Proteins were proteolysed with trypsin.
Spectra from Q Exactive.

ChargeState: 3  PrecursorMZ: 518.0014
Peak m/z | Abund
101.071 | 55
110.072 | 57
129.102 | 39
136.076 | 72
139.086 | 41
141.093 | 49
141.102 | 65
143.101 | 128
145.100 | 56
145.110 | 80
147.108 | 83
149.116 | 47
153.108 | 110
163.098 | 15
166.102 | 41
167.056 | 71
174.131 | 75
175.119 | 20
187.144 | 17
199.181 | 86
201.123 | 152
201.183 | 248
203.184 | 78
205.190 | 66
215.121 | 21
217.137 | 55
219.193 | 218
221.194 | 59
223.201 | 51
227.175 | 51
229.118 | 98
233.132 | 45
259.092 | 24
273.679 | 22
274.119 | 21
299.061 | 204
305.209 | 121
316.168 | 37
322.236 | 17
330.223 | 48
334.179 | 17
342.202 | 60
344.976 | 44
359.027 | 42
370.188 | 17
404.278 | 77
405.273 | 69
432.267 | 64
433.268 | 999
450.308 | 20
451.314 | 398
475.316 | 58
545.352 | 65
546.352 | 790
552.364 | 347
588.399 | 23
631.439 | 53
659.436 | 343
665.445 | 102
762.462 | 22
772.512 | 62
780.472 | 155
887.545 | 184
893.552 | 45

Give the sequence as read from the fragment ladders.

The precursor, m/z 518.0014 with charge state 3+, has neutral mass 1550.982 Da.

y series | from C-terminus | start H2O + H+ (19.018):
y1 451.314: +432.296 = K(+304.21)
y2 552.364: +101.050 = T
y3 665.445: +113.081 = L/I
y4 780.472: +115.027 = D
y5 893.552: +113.080 = L/I
Intact peptide (MH+) less the final y ion: 658.44 = an unread stretch

b series, read from the N-terminus, starting from a proton (1.007):
b1 433.268: +432.261 = Q with the terminal +304.21
b2 546.352: +113.084 = L/I
b3 659.436: +113.084 = L/I
b4 772.512: +113.076 = L/I
b5 887.545: +115.033 = D
From the last b ion up to MH+ less water: 646.43 = an unread stretch

Spectrum assigned to [+304.2054]-QILIDLTK[+304.2054] (calc. 1550.986 Da). These steps cannot tell L from I.

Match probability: 99%
Explained peaks: 451.314: y1 +K[+304.2054], 552.364: y2 +T, 665.445: y3 +L, 780.472: y4 +D, 893.552: y5 +I, 433.268: b1 +[+304.2054]-Q, 546.352: b2 +I, 659.436: b3 +L, 772.512: b4 +I, 887.545: b5 +D, 762.462: y4-H2O, 405.273: a1, 631.439: a3, 199.181: internal-IL-CO, 201.123: internal-ID-CO, 227.175: internal-IL, 229.118: internal-ID, 342.202: internal-LID, 101.071: Q immonium, 305.209: cleaved tag